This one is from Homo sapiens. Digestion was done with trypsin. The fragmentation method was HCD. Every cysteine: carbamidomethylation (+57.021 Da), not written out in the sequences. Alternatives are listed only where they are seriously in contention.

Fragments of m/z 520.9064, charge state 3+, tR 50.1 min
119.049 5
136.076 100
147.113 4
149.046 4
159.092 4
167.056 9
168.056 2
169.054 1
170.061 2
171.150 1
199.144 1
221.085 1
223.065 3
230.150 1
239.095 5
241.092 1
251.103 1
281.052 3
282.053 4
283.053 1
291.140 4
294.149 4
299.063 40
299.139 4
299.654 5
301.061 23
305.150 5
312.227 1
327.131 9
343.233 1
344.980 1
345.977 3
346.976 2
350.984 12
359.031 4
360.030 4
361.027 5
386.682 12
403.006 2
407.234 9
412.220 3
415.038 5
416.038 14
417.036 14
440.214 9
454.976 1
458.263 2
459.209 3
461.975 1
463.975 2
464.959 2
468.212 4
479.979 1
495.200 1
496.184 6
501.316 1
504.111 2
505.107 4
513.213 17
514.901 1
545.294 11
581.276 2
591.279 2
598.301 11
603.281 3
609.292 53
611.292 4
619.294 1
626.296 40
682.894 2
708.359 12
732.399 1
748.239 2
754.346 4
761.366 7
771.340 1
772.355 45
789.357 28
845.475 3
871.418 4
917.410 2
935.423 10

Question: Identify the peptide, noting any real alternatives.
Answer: WPNDIYYSDLM[Oxidation]K
Probability correct: 0.99

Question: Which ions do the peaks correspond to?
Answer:
136.08	imm(Y)
147.11	y1
159.09	imm(W)
230.15	y2-CH4SO
251.10	int. YS
294.15	y2
305.15	y5^2
327.13	int. PND
343.23	y3-CH4SO
386.68	y6^2
407.23	y3
440.21	int. PNDI
458.26	y4-CH4SO
459.21	y7-H2O^2
468.21	y7^2
495.20	b4-H2O
496.18	b4-NH3
513.21	b4
514.90	precursor-H2O^3
545.29	y5-CH4SO
591.28	y5-H2O
598.30	a5
603.28	int. PNDIY
609.29	y5
626.30	b5
708.36	y6-CH4SO
754.35	y6-H2O
761.37	a6
771.34	b6-H2O
772.36	y6
789.36	b6
871.42	y7-CH4SO
917.41	y7-H2O
935.42	y7

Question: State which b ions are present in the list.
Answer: b4, b5 and b6.

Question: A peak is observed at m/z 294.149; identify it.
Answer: The peak at m/z 294.149 is the ion y2, which here means the last 2 residues (MK), charge 1+.